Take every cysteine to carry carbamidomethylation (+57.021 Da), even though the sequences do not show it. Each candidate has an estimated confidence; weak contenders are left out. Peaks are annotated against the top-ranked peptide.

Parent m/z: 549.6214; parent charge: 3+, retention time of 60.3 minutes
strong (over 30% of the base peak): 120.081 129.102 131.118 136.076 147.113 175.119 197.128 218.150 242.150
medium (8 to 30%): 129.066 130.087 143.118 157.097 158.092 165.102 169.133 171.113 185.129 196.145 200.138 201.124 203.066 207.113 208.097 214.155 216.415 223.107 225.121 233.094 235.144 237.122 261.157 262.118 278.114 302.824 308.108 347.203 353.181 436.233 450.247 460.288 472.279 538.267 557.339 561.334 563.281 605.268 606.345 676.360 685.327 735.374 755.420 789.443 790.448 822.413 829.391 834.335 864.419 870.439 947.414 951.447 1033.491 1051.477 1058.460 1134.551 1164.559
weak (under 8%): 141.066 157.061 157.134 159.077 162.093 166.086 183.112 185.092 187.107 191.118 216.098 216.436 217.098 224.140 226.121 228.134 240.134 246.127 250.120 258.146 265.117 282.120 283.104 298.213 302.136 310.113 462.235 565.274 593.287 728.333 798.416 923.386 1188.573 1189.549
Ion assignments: imm(F) = 120.081 | y1-18 = 129.102 | y1-17 = 130.087 | y1 = 147.113 | y2-18 = 200.138 | y2-17 = 201.124 | a2 = 214.155 | y2 = 218.150 | b2-18 = 224.140 | b2-17 = 225.121 | b2 = 242.150 | y4-18 = 462.235 | y7 = 822.413 | y9 = 1051.477 | y10 = 1164.559
Best match: IQLQINDGREFDAK (prob. 90%)
PTMs: none
Formula: C71H115N21O24
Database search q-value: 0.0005
From protein: Protease (degQ, B4EXL6)
Position in protein: 122-135
Precursor neutral mass: 1645.842 Da
Another precursor seems to contribute: FCIITDTAR (2+, m/z 548.78): y1 = 175.119 | b2 = 308.108 | y3 = 347.203 | y5 = 563.281 | y6 = 676.360 | y7 = 789.443

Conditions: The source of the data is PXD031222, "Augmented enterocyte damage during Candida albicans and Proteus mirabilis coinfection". The study covers Candida albicans and Proteus mirabilis HI4320. The sample: strain: HI4320; medium: KBM cell culture medium; treatment: none (unconditioned medium); time: 5 h. Cleavage enzyme: trypsin. Which instrument? Q Exactive HF.